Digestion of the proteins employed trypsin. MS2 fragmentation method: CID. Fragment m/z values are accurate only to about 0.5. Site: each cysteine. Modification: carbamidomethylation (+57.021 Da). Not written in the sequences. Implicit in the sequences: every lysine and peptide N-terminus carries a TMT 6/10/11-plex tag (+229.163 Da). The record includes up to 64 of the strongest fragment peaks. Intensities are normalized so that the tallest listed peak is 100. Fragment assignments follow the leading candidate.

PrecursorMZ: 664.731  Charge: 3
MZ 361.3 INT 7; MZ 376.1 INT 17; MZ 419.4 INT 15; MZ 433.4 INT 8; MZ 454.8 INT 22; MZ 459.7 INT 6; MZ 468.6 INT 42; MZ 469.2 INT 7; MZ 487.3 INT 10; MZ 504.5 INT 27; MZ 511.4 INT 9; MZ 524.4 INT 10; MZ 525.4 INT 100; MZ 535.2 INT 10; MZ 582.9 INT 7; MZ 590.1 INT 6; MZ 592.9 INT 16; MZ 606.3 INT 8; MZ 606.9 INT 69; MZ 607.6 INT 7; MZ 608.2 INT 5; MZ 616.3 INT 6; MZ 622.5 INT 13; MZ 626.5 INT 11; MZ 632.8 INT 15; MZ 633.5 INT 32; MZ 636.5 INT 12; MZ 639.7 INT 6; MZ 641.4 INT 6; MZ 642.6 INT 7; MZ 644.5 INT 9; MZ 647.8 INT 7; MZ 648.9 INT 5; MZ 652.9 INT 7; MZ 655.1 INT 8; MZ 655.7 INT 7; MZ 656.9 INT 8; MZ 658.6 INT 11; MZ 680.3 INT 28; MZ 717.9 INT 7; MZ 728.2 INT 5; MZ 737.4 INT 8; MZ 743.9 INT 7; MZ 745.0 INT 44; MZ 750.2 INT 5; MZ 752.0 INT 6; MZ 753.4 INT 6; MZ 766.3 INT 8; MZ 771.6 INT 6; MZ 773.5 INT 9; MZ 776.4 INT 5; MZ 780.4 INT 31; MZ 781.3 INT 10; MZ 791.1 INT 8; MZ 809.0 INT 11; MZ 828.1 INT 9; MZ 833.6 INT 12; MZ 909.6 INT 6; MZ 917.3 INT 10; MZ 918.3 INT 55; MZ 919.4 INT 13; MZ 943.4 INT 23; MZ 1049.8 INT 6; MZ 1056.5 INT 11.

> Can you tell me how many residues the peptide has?
Peptide length = 10 residues.

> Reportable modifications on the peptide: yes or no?
Nope.

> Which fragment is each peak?
  376.1 y1
  504.5 y2
  633.5 y3
  780.4 y4
  943.4 y5
  1056.5 y6
  419.4 b3^2
  468.6 b4^2
  525.4 b5^2
  606.9 b6^2
  680.3 b7^2
  745.0 b8^2
  809.0 b9^2
  487.3 y2-NH3
  616.3 y3-NH3
  781.3 y4+i

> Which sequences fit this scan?
  KYSVLYFEQK: secure, 99%

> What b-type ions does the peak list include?
b3, b4, b5, b6, b7, b8 and b9.

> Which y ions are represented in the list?
y1, y2, y3, y4, y5 and y6.